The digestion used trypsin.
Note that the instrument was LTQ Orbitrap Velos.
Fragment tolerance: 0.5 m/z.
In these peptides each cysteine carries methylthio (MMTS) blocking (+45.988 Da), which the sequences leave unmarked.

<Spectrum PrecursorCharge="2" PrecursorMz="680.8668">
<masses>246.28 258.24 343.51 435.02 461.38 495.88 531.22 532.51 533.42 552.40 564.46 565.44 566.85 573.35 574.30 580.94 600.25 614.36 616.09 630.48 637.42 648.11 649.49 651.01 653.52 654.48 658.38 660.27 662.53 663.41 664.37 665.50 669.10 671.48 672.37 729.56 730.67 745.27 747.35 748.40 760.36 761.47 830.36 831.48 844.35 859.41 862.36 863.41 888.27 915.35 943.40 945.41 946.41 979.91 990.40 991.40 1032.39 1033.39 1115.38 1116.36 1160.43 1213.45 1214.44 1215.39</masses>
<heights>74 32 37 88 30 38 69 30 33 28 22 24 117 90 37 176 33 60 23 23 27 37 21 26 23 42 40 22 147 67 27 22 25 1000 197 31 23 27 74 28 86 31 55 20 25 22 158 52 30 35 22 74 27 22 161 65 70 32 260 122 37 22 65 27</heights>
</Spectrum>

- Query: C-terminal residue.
  Lysine, K.

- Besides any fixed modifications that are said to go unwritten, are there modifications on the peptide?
  Modifications to report: none.

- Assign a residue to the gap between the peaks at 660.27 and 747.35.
  The two peaks differ by 87.08; this matches serine (S), residue mass 87.03.

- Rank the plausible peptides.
  SLGIKDSELGDVK
ID confidence: 99%

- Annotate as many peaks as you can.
  246.28 = y2, 531.22 = y5, 660.27 = y6, 747.35 = y7, 862.36 = y8, 990.40 = y9, 1160.43 = y11, 580.94 = y11^2, 258.24 = b3, 614.36 = b6, 830.36 = b8, 943.40 = b9, 1115.38 = b11, 1214.44 = b12, 844.35 = y8-H2O, 671.48 = p-H2O^2, 748.40 = y7 iso1, 831.48 = b8 iso1, 863.41 = y8 iso1, 991.40 = y9 iso1, 1116.36 = b11 iso1, 1215.39 = b12 iso1

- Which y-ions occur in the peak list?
  y2, y5, y6, y7, y8, y9 and y11.

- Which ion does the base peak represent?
  The ion p-H2O^2 accounts for m/z 671.48: the whole peptide after loss of water.

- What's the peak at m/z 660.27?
  The ion at m/z 660.27 is y6, corresponding to the last 6 residues (ELGDVK), charge 1+.